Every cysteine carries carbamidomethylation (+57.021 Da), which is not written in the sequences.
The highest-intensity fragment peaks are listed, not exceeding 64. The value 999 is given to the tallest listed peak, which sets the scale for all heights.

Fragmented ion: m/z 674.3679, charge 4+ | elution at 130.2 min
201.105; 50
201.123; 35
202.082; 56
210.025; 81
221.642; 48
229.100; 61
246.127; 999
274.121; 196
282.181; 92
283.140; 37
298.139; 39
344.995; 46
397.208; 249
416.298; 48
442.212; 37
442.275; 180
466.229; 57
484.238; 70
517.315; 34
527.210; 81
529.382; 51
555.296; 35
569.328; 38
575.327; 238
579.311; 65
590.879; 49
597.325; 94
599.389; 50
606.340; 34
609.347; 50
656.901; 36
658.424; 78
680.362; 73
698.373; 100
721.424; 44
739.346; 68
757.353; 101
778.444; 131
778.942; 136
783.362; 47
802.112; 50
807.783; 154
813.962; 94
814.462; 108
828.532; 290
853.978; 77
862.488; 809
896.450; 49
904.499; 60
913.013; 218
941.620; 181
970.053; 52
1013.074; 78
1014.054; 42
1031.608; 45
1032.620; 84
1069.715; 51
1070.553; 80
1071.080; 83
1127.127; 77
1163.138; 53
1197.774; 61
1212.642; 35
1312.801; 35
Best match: CIPALDSLTPANEDQKIGIEIIKR
Confidence: 99%
Modified residues: only the fixed ones | Elemental formula: C117H200N32O38S | Explained intensity: 76% | Protein match: 60 kDa heat shock protein, mitochondrial (HSPD1, P10809) | Residues: 447-470 | Protein's organism: Homo sapiens | Measured neutral mass: 2693.442 Da | Residues the ladder does not order: C1-I2, P3-A4, G18-I19, I22-R24
Peak assignments:
201.105; 50 ?
201.123; 35 int(SL)
202.082; 56 ?
210.025; 81 ?
221.642; 48 ?
229.100; 61 ?
246.127; 999 a2
274.121; 196 b2
282.181; 92 int(IPA)
283.140; 37 int(PAN)
298.139; 39 ?
344.995; 46 ?
397.208; 249 int(PALD)
416.298; 48 y3
442.212; 37 b4
442.275; 180 ?
466.229; 57 ?
484.238; 70 int(PALDS)
517.315; 34 ?
527.210; 81 int(PANED)
529.382; 51 y4
555.296; 35 b5
569.328; 38 ?
575.327; 238 y15^3+
579.311; 65 ?
590.879; 49 y10-NH3^2+
597.325; 94 int(PALDSL)
599.389; 50 y10^2+
606.340; 34 ?
609.347; 50 ?
656.901; 36 y11^2+
658.424; 78 y5
680.362; 73 ?
698.373; 100 ?
721.424; 44 y12^2+
739.346; 68 b7-H2O
757.353; 101 b7
778.444; 131 y13^2+
778.942; 136 y13^2+ M+1
783.362; 47 ?
802.112; 50 ?
807.783; 154 y22^3+
813.962; 94 y14^2+
814.462; 108 y14^2+ M+1
828.532; 290 y7
853.978; 77 y15-NH3^2+
862.488; 809 y15^2+
896.450; 49 ?
904.499; 60 y16-NH3^2+
913.013; 218 y16^2+
941.620; 181 y8
970.053; 52 ?
1013.074; 78 y18^2+
1014.054; 42 ?
1031.608; 45 ?
1032.620; 84 ?
1069.715; 51 y9
1070.553; 80 ?
1071.080; 83 ?
1127.127; 77 y20^2+
1163.138; 53 ?
1197.774; 61 y10
1212.642; 35 ?
1312.801; 35 y11

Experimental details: The study's record names Homo sapiens and Mus musculus. Cleavage enzyme: trypsin. What were the spectra measured on? Q Exactive.